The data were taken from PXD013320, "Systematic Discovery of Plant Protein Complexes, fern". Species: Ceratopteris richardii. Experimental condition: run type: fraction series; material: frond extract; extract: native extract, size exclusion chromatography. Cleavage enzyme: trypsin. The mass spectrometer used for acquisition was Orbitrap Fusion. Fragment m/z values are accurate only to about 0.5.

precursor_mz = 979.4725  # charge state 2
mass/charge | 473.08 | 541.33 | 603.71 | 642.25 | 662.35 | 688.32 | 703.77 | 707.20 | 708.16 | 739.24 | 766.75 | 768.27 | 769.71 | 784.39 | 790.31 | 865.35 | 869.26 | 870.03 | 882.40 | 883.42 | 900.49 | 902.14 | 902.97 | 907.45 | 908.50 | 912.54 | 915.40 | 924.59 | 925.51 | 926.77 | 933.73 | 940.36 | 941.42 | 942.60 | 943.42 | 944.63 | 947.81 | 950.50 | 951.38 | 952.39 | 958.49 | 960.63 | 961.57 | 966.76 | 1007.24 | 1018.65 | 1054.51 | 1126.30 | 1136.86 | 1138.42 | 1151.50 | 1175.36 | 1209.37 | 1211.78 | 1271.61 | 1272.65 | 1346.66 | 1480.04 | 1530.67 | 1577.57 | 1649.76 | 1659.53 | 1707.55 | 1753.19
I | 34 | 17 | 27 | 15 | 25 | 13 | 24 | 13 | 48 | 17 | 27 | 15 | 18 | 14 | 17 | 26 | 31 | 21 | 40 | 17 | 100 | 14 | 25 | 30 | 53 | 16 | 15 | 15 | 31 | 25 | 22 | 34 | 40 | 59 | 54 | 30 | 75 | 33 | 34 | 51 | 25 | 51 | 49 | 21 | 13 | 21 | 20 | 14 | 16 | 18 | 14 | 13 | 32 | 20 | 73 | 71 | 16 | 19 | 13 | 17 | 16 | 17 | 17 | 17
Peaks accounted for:
- 662.35: y6
- 790.31: y7 +Q
- 1018.65: y9 +EV
- 1271.61: y12 +PGV
- 865.35: y17^2+
- 784.39: b8
- 940.36: b10 +GV
- 541.33: b6-H2O
- 1151.50: b12-NH3
- 1272.65: y12 isotope
Interpretation: DISGGEQPGVEVQEVSAEK (prob. 90%)
Chemical formula: C81H132N22O34; Share of listed intensity explained: 17%; From protein: Uncharacterized protein (KP509_34G055000, A0A8T2QK62); Species: Ceratopteris richardii; Neutral mass: 1956.930 Da